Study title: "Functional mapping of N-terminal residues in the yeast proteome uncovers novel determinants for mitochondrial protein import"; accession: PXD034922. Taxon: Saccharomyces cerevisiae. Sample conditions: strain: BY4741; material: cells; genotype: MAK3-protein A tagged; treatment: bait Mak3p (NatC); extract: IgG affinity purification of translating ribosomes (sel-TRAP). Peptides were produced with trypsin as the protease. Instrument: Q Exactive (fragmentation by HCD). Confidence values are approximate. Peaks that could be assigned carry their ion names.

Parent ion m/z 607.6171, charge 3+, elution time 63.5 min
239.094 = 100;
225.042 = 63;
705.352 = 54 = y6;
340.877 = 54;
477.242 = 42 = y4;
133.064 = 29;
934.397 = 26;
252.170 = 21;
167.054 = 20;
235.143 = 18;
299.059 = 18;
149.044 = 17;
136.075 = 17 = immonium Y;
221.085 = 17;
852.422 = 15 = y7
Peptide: EYLEFDATFVESNTR
Conf.: 60%